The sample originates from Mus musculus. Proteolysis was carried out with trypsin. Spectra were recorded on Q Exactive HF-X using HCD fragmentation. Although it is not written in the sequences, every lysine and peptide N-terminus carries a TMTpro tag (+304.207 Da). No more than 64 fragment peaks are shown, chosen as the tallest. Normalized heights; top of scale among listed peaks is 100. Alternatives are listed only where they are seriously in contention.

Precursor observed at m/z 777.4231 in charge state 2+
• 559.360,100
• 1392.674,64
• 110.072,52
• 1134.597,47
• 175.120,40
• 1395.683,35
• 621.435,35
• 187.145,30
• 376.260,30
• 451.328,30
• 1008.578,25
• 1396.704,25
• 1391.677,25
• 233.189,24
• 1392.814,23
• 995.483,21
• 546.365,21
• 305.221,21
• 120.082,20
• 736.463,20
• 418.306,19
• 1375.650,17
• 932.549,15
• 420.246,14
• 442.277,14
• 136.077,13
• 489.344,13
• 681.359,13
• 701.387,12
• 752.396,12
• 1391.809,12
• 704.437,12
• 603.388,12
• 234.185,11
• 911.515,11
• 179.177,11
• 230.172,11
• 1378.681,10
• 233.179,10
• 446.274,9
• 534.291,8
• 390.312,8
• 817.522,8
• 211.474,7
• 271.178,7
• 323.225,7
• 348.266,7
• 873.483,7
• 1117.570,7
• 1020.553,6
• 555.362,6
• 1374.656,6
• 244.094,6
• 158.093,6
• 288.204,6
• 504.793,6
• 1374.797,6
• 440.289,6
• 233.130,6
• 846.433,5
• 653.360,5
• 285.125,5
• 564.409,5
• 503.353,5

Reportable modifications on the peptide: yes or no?
Nope.

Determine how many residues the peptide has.
It has 11 residues.

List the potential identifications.
DNFAQDLGTLR
Estimated probability: 0.99
Not ruled out: n/a

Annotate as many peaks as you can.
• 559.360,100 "y5"
• 1392.674,64 "none"
• 110.072,52 "none"
• 1134.597,47 "y10"
• 175.120,40 "y1"
• 1395.683,35 "none"
• 621.435,35 "none"
• 187.145,30 "none"
• 376.260,30 "none"
• 451.328,30 "none"
• 1008.578,25 "none"
• 1396.704,25 "none"
• 1391.677,25 "none"
• 233.189,24 "none"
• 1392.814,23 "none"
• 995.483,21 "b6"
• 546.365,21 "none"
• 305.221,21 "none"
• 120.082,20 "immonium F"
• 736.463,20 "none"
• 418.306,19 "none"
• 1375.650,17 "none"
• 932.549,15 "none"
• 420.246,14 "b1"
• 442.277,14 "none"
• 136.077,13 "none"
• 489.344,13 "none"
• 681.359,13 "b3"
• 701.387,12 "none"
• 752.396,12 "b4"
• 1391.809,12 "none"
• 704.437,12 "none"
• 603.388,12 "none"
• 234.185,11 "none"
• 911.515,11 "none"
• 179.177,11 "none"
• 230.172,11 "none"
• 1378.681,10 "none"
• 233.179,10 "none"
• 446.274,9 "y4"
• 534.291,8 "b2"
• 390.312,8 "none"
• 817.522,8 "none"
• 211.474,7 "none"
• 271.178,7 "y2-NH3"
• 323.225,7 "none"
• 348.266,7 "none"
• 873.483,7 "y8"
• 1117.570,7 "y10-NH3"
• 1020.553,6 "y9"
• 555.362,6 "none"
• 1374.656,6 "none"
• 244.094,6 "none"
• 158.093,6 "y1-NH3"
• 288.204,6 "y2"
• 504.793,6 "none"
• 1374.797,6 "none"
• 440.289,6 "none"
• 233.130,6 "none"
• 846.433,5 "none"
• 653.360,5 "a3"
• 285.125,5 "none"
• 564.409,5 "none"
• 503.353,5 "none"

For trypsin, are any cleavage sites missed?
Missed cleavages: none.

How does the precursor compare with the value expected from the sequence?
Theory gives m/z 777.4158; the error is then +9.4 ppm.

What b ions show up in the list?
b1, b2, b3, b4 and b6.

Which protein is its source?
Glial fibrillary acidic protein (Gfap, P03995), residues 139 to 149.